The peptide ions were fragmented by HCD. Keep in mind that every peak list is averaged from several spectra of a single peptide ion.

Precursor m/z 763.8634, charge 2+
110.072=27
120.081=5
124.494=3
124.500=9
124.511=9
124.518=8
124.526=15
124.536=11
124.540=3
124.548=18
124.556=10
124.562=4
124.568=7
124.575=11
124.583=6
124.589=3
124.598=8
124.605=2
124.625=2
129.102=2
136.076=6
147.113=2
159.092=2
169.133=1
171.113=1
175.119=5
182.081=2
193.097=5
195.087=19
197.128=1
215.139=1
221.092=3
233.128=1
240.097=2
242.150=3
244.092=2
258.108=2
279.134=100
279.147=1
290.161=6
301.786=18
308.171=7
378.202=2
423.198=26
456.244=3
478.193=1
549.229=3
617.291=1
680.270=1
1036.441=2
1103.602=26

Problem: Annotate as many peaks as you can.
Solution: 182.081 -> y1 +Y, 279.134 -> y2 +P, 378.202 -> y3 +V, 221.092 -> b2 +GY, 478.193 -> b4 +EQ, 549.229 -> b5 +A, 680.270 -> b6 +M, 1036.441 -> b10, 193.097 -> a2, 242.150 -> int. AGL, 244.092 -> int. DAG, 136.076 -> immonium Y

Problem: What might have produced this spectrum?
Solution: GYEQAMLDAGLVPY
Conf.: almost certain, 99%
Close rivals: -

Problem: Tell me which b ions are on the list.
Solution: b2, b4, b5, b6 and b10.

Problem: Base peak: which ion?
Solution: The m/z 279.134 peak is y2, meaning the last 2 residues (PY), charge 1+.